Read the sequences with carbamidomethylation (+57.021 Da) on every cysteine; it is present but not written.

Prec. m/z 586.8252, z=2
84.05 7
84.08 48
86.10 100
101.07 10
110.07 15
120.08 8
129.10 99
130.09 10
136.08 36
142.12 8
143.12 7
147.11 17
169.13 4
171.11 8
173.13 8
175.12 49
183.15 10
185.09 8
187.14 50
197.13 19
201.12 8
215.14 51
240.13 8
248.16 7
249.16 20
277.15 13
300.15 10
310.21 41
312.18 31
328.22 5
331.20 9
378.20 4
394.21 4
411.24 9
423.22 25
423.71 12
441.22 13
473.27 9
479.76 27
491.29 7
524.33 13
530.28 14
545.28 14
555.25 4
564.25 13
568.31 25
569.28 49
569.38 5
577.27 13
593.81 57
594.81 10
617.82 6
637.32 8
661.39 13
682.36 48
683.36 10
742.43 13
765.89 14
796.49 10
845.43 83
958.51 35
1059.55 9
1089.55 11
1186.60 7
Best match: LTIYIQEHR
Match probability: 0.99
Modified residues: none
Bond coverage: 8 of 8
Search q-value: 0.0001
Protein match: Smoothelin domain-containing protein (PSYICH_LOCUS10313, A0A9P0CW00)
Protein positions: 2953-2961
Precursor neutral mass: 1171.636 Da
Peak labels: y1 +R (175.12); y2 +H (312.18); y3 +E (441.22); y4 +Q (569.28); y5 +I (682.36); y6 +Y (845.43); y6++ (423.22); y7 +I (958.51); y7++ (479.76); y8 +T (1059.55); y8++ (530.28); b2 +LT (215.14); b3 +I (328.22); b4 +Y (491.29); b2-H2O (197.13); b3-H2O (310.21); b4-H2O (473.27); a2 (187.14); internal-IY-CO (249.16); internal-IY (277.15); internal-TIY (378.20); imm(E-H2O) (84.05); imm(L/I) (86.10); imm(Q) (101.07); imm(H) (110.07); imm(Y) (136.08)

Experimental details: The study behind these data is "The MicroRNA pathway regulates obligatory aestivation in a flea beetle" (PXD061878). Sample organism: Psylliodes chrysocephalus. The sample: material: whole body, adult females (pool of 4). Cleavage enzyme: trypsin. MS/MS on Q Exactive, fragmentation by HCD.